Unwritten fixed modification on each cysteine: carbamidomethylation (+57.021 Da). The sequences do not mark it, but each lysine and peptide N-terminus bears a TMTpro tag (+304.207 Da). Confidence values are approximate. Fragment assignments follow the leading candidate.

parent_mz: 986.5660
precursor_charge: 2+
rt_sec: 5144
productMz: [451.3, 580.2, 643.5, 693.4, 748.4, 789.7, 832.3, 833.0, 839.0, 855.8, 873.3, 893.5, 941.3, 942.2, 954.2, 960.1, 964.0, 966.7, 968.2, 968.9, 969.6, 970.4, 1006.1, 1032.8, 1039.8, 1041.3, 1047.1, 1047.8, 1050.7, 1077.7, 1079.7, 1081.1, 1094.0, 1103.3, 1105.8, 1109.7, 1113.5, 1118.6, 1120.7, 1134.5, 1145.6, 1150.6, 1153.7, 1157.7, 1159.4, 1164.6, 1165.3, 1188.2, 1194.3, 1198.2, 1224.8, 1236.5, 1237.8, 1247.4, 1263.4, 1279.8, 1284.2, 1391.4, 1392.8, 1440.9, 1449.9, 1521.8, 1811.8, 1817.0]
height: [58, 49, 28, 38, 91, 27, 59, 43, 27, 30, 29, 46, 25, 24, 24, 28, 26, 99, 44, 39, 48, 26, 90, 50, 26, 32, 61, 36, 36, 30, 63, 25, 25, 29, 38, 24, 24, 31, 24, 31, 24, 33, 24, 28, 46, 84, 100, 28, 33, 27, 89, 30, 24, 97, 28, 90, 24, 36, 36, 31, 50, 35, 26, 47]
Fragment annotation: {"y1 +K": 451.3, "y2 +E": 580.2, "y3 +I": 693.4, "y5 +AE": 893.5, "y7 +FL": 1153.7, "y8 +A": 1224.8, "y10 +TD": 1440.9, "b4": 748.4, "b7 +AFL": 1079.7, "b8 +A": 1150.6, "b9 +E": 1279.8, "b10 +I": 1392.8, "b11 +E": 1521.8}
Rank 1: NLTDAFLAEIEK
P(correct): 99%
Chemical formula: C77[13C]14H148N16[15N]4O27; Calculated mass: 1971.1174 Da; Intensity explained: 26%; Bond coverage: 8 of 11; Order not fixed by the main ion series: N1-L2, T3-D4, F6-L7

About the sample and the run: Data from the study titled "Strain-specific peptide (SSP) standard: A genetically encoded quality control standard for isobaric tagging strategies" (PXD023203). The sample is from Mus musculus. Experimental condition: material: liver; mixed channels: liver from 8 mouse strains (129S1/SvImJ, A/J, C57BL/6J, CAST/EiJ, NOD/ShiLtJ, NZO/HlLtJ, PWK/PhJ, WSB/EiJ). Digested with trypsin. The spectra come from Orbitrap Eclipse, and fragmentation was by CID. Expect fragment mass errors of up to 0.5 m/z.